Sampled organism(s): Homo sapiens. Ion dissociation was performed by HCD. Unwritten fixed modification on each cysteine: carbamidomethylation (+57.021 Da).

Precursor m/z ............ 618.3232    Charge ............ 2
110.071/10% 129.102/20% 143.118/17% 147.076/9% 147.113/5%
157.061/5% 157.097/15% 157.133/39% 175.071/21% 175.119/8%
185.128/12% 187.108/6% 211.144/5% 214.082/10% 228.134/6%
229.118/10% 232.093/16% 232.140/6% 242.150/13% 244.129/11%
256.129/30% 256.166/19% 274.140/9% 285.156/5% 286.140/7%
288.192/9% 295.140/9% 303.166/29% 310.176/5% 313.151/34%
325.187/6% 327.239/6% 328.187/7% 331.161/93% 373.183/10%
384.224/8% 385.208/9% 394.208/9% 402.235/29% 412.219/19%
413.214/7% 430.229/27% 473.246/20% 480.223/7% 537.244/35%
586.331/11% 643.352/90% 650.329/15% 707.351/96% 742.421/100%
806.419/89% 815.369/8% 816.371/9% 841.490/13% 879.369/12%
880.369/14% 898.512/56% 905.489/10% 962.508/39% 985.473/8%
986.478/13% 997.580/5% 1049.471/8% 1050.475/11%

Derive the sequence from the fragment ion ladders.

Neutral mass 1234.632 Da (precursor m/z 618.3232, 2+).

From the C-terminus, the y series, with water plus one proton (19.018) as its origin:
y1 175.119: +156.101 = R
y2 232.140: +57.021 = G
y4 480.223: +248.083 = a gap that may be M(+15.99) + T (this step gives no order)
y5 537.244: +57.021 = G
y6 650.329: +113.085 = L/I
y7 707.351: +57.022 = G
y8 806.419: +99.068 = V
y9 905.489: +99.070 = V
y10 962.508: +57.019 = G
Beyond the last y ion, up to the whole peptide (MH+): 273.13 = a gap that may be C(+57.02) + L/I, or S + W (this step gives no order)

b series | from N-terminus | start H+ (1.007):
b2 175.071: +174.064 = a mass that would fit S + S
b3 274.140: +99.069 = V
b4 331.161: +57.021 = G
b5 430.229: +99.068 = V

What the steps support is <174.064>VGVVGLG<248.083>GR; they leave the rest open. I and L are not distinguished.

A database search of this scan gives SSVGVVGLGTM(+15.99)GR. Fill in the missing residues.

SS accounts for the 174.064 gap (calc. 174.064).
TM(+15.99) accounts for the 248.083 gap (calc. 248.083).
Total: 1234.634 Da calculated, 1234.632 Da from the precursor.

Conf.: 99%
Fragment annotation: int. VG-CO (129.102), a(2)+ (147.076), b(2)-H2O+ (157.061), int. VG (157.097), b(2)+ (175.071), y(1)+ (175.119), int. SV (187.108), int. GLG (228.134), y(2)+ (232.140), int. SVG (244.129), b(3)-H2O+ (256.129), int. VGV (256.166), b(3)+ (274.140), a(4)+ (303.166), b(4)-H2O+ (313.151), b(4)+ (331.161), a(5)+ (402.235), b(5)-H2O+ (412.219), b(5)+ (430.229), y(10)-NH3++ (473.246), y(4)+ (480.223), y(5)+ (537.244), y(6)-CH4SO+ (586.331), y(7)-CH4SO+ (643.352), y(6)+ (650.329), y(7)+ (707.351), y(8)-CH4SO+ (742.421), y(8)+ (806.419), y(9)-CH4SO+ (841.490), y(10)-CH4SO+ (898.512), y(9)+ (905.489), y(10)+ (962.508), y(11)-CH4SO+ (997.580)